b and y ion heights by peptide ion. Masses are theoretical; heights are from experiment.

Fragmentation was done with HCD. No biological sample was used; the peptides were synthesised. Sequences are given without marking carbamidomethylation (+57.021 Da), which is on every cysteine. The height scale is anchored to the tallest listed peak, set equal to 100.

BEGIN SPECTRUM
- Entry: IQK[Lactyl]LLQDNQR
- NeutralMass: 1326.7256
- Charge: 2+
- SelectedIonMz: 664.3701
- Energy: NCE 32
 Peak m/z Intensity Annotation
=============================
  175.119        24        y1
  242.150        50        b2
  303.178         5        y2
  387.199         2     y6^2+
  417.220        26        y3
  442.266        86        b3
  532.247        26        y4
  543.799        16     y8^2+
  555.350        14        b4
  607.828         4     y9^2+
  660.306        62        y5
  668.434         1        b5
  773.390        95        y6
  886.474        89        y7
  911.520         2        b7
 1086.590       100        y8
 1214.649         1        y9
END SPECTRUM

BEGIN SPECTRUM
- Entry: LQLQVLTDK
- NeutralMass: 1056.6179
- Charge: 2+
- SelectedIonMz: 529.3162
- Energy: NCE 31
 Peak m/z Intensity Annotation
=============================
  147.113        28        y1
  242.150       100        b2
  262.140        18        y2
  288.174         1     y5^2+
  352.203         1     y6^2+
  355.234         8        b3
  363.187        28        y3
  408.745         2     y7^2+
  472.774         1     y8^2+
  476.271        31        y4
  483.293         4        b4
  575.340        35        y5
  582.361         3        b5
  703.398        28        y6
  816.483        86        y7
  944.541        12        y8
END SPECTRUM

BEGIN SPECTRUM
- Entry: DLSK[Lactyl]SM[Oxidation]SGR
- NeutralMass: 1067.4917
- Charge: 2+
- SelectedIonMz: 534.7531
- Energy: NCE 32
 Peak m/z Intensity Annotation
=============================
  175.119        41        y1
  229.118        56        b2
  232.140        39        y2
  277.124         6     y5^2+
  316.150        16        b3
  319.172        21        y3
  377.182        16     y6^2+
  420.698        29     y7^2+
  447.697         2     b8^2+
  466.208        17        y4
  477.240        13     y8^2+
  553.240       100        y5
  603.298         3        b5
  753.356        25        y6
  840.388        76        y7
  953.472         6        y8
END SPECTRUM

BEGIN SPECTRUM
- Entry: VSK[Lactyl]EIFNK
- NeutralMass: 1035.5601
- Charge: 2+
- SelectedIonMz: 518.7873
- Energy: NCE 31
 Peak m/z Intensity Annotation
=============================
  147.113        53        y1
  187.108        43        b2
  261.156        48        y2
  261.158        48     y4^2+
  387.224         8        b3
  408.224        49        y3
  425.737        17     y6^2+
  469.253        32     y7^2+
  516.266        16        b4
  521.308        39        y4
  629.350         5        b5
  650.351        56        y5
  776.419         4        b6
  850.467        45        y6
  937.499       100        y7
END SPECTRUM

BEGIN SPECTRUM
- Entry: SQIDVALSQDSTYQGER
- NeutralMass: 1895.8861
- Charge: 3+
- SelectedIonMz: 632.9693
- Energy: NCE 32
 Peak m/z Intensity Annotation
=============================
  175.119        13        y1
  181.095         1     y3^2+
  216.098       100        b2
  304.162         2        y2
  326.656         1     y5^2+
  329.182         8        b3
  361.183         7        y3
  377.180         1     y6^2+
  420.696         1     y7^2+
  444.209         6        b4
  478.209         3     y8^2+
  489.242        19        y4
  542.239         1     y9^2+
  543.277         2        b5
  614.314        13        b6
  642.297         1    y11^2+
  652.305        18        y5
  727.398         7        b7
  753.353        10        y6
  814.430         2        b8
  840.385        20        y7
  841.405         5    y15^2+
  955.412        14        y8
 1083.470         3        y9
 1170.502         6       y10
 1283.586         1       y11
 1354.623         1       y12
END SPECTRUM

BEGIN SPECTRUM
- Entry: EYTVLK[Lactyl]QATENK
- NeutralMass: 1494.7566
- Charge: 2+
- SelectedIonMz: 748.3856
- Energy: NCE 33
 Peak m/z Intensity Annotation
=============================
  147.113        97        y1
  261.156        36        y2
  293.113        29        b2
  390.198        18        y3
  394.161        31        b3
  491.246        42        y4
  562.283        40        y5
  690.342        39        y6
  890.458       100        y7
 1003.542        81        y8
 1102.610        25        y9
 1203.658        25       y10
END SPECTRUM

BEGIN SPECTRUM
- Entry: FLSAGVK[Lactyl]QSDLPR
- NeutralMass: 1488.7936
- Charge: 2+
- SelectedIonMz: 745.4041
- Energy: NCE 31
 Peak m/z Intensity Annotation
=============================
  175.119        77        y1
  261.160        60        b2
  272.172       100        y2
  348.192        13        b3
  385.256        76        y3
  419.229         8        b4
  500.283        13        y4
  507.783         2     y8^2+
  571.812        17    y10^2+
  587.315        16        y5
  715.373        44        y6
  915.489        46        y7
 1014.558        12        y8
 1071.579        26        y9
 1142.616        16       y10
 1229.648        53       y11
END SPECTRUM

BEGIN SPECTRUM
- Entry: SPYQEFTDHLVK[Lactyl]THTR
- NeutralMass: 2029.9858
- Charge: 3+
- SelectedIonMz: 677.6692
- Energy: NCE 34
 Peak m/z Intensity Annotation
=============================
  175.119        15        y1
  185.092        41        b2
  257.640         1     y4^2+
  276.167        13        y2
  348.155        14        b3
  357.698         3     y5^2+
  407.233         2     y6^2+
  413.226        15        y3
  463.775         4     y7^2+
  476.214         9        b4
  514.273        36        y4
  532.304        23     y8^2+
  553.233        14     b9^2+
  589.817         8     y9^2+
  605.257         7        b5
  609.775         3    b10^2+
  640.341        14    y10^2+
  713.875        30    y11^2+
  714.389        92        y5
  752.325         2        b6
  778.397        44    y12^2+
  813.458       100        y6
  842.426        29    y13^2+
  853.373         1        b7
  923.958        59    y14^2+
  926.542        57        y7
  928.944         1    b15^2+
  968.400        12        b8
  972.484         4    y15^2+
 1063.601        29        y8
 1105.458         4        b9
 1178.628        14        y9
 1218.543         2       b10
 1279.675        14       y10
 1317.611         1       b11
 1426.744         9       y11
 1555.786         5       y12
END SPECTRUM

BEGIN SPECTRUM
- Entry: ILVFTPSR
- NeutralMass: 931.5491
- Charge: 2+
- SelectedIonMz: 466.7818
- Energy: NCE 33
 Peak m/z Intensity Annotation
=============================
  175.119        21        y1
  227.175        49        b2
  262.151         1        y2
  326.244         3        b3
  359.204        17        y3
  460.251        25        y4
  607.320        64        y5
  706.388       100        y6
  819.472        19        y7
END SPECTRUM

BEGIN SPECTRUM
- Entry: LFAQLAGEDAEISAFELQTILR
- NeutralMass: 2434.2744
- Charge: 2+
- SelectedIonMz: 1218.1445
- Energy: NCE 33
 Peak m/z Intensity Annotation
=============================
  175.119        49        y1
  261.160        87        b2
  288.203        18        y2
  332.197        39        b3
  401.287        10        y3
  460.255        38        b4
  502.335        21        y4
  573.340        12        b5
  630.393        17        y5
  743.477        50        y6
  872.520        20        y7
 1019.588        33        y8
 1052.550         7    y19^2+
 1090.625        28        y9
 1177.658       100       y10
 1290.742        65       y11
 1419.784        43       y12
 1490.821        61       y13
 1605.848        47       y14
 1734.891        11       y15
 1791.912        76       y16
 1862.949        58       y17
 1976.033        11       y18
END SPECTRUM